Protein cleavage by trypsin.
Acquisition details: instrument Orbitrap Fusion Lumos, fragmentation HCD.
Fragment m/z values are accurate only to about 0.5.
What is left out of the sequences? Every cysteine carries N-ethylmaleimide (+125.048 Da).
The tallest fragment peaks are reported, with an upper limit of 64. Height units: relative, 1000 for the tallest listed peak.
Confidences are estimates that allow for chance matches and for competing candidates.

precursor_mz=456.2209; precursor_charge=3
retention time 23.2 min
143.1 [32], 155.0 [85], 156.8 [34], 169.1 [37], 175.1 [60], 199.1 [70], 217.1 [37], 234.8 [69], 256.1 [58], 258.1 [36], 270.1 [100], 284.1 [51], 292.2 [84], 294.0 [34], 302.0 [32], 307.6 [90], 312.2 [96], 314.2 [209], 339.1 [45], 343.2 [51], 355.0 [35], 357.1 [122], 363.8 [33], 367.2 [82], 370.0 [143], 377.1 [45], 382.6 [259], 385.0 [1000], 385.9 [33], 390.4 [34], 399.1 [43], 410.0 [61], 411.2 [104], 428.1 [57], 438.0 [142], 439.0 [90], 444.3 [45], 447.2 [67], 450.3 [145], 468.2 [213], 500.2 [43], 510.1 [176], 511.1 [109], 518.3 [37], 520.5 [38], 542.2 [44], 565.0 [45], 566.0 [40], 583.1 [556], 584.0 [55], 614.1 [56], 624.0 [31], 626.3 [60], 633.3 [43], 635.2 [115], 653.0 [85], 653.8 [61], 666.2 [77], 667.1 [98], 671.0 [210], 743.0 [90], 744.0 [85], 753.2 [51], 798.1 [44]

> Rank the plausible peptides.
PWDTNGIDGVHR
How sure: 0.99

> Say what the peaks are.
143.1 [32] ?, 155.0 [85] ?, 156.8 [34] ?, 169.1 [37] ?, 175.1 [60] y1, 199.1 [70] ?, 217.1 [37] ?, 234.8 [69] ?, 256.1 [58] a2, 258.1 [36] ?, 270.1 [100] ?, 284.1 [51] b2, 292.2 [84] y5^2, 294.0 [34] ?, 302.0 [32] ?, 307.6 [90] ?, 312.2 [96] y2, 314.2 [209] ?, 339.1 [45] ?, 343.2 [51] ?, 355.0 [35] ?, 357.1 [122] ?, 363.8 [33] ?, 367.2 [82] ?, 370.0 [143] ?, 377.1 [45] y7^2, 382.6 [259] ?, 385.0 [1000] ?, 385.9 [33] ?, 390.4 [34] ?, 399.1 [43] b3, 410.0 [61] ?, 411.2 [104] y3, 428.1 [57] ?, 438.0 [142] ?, 439.0 [90] ?, 444.3 [45] ?, 447.2 [67] ?, 450.3 [145] ?, 468.2 [213] y4, 500.2 [43] b4, 510.1 [176] ?, 511.1 [109] ?, 518.3 [37] ?, 520.5 [38] ?, 542.2 [44] y10^2, 565.0 [45] ?, 566.0 [40] ?, 583.1 [556] y5, 584.0 [55] y5 13C, 614.1 [56] b5, 624.0 [31] ?, 626.3 [60] ?, 633.3 [43] ?, 635.2 [115] y11^2, 653.0 [85] ?, 653.8 [61] ?, 666.2 [77] ?, 667.1 [98] ?, 671.0 [210] b6, 743.0 [90] ?, 744.0 [85] ?, 753.2 [51] y7, 798.1 [44] ?

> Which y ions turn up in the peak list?
y1, y2, y3, y4, y5, y7, y10 and y11.